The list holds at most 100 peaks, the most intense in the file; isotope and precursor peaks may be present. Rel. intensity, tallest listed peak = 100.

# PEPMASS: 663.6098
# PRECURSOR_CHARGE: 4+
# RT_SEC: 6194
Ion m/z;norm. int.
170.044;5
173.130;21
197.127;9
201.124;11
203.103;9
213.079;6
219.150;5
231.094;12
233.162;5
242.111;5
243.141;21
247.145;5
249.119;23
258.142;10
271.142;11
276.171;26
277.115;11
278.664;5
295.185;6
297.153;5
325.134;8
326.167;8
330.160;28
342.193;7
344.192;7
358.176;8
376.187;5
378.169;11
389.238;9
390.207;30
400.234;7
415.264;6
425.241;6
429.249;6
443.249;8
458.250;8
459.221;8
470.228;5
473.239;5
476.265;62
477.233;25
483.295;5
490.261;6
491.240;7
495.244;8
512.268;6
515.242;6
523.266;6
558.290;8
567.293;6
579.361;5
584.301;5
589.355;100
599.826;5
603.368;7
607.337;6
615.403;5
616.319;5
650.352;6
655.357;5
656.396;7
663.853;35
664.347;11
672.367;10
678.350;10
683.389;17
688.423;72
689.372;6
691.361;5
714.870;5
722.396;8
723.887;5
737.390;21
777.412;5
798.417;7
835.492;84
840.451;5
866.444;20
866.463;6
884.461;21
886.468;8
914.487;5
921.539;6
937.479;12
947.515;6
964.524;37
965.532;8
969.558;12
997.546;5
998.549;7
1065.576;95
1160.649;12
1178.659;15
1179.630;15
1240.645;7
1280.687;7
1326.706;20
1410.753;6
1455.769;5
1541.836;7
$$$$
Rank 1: FKNPPVNSLSLEFLTEFVISLEK (near certain, 99%)
Elemental formula: C125H195N27O36 | Monoisotopic mass: 2650.4258 Da | Precursor error: -5.9 ppm | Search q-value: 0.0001 | Observed mass: 2650.410 Da | Order taken from the database: F1-K2, P4-V6, N7-S8, S10-E12, L21-K23
Fragment annotation:
  389.238 y3
  476.265 y4
  589.355 y5
  295.185 y5^2
  688.423 y6
  835.492 y7
  964.524 y8
  1065.576 y9
  1178.659 y10
  276.171 b2
  390.207 b3
  683.389 b6
  342.193 b6^2
  884.461 b8
  997.546 b9
  1326.706 b12
  737.390 b13^2
  258.142 y2-18
  947.515 y8-17
  1160.649 y10-18
  567.293 b5-17
  866.444 b8-18
  1179.630 b11-18
  1455.769 b13-18
  173.130 SL-28 internal
  197.127 PV internal
  201.124 SL internal
  219.150 FV-28 internal
  247.145 FV internal
  358.176 EFV-18 internal
  376.187 EFV internal
  443.249 LSLE internal
  477.233 SLEF internal
  965.532 y8 M+1

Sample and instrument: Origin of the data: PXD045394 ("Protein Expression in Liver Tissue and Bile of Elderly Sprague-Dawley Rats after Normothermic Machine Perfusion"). The sample material stems from Rattus norvegicus. Recorded for this sample: strain: Sprague-Dawley; material: liver tissue. Proteins were proteolysed with trypsin. The instrument used was impact II.